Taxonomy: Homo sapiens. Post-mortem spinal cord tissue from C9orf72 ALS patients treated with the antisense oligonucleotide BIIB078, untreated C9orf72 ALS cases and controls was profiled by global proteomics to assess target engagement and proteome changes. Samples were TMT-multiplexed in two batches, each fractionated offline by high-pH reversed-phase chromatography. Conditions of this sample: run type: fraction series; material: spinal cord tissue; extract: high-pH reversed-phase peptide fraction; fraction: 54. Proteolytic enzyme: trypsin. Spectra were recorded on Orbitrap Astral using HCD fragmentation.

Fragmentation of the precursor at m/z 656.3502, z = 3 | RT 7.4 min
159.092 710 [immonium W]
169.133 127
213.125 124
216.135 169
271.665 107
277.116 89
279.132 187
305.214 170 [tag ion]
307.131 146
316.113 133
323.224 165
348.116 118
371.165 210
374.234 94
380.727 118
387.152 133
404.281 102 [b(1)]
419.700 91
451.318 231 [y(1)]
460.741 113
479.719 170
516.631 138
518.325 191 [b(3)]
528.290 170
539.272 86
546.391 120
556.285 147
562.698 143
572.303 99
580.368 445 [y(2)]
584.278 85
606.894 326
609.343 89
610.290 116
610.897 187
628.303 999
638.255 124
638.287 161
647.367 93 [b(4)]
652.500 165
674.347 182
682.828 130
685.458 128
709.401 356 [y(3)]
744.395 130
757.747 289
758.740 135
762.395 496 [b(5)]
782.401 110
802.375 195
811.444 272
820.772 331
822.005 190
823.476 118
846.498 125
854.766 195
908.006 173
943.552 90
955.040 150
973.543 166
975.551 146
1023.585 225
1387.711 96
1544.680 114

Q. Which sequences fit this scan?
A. [+304.2071]-VGGEDWNPVEEK[+304.2071]
Estimated confidence: very strong, 99%

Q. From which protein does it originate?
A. Secretogranin-2 (SCG2, P13521), residues 245 to 256.

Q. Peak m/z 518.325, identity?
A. m/z 518.325, ion b(3), the first 3 residues (VGG), charge 1+.

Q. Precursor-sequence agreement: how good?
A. Calculated m/z 656.3504 implies an error of -0.3 ppm.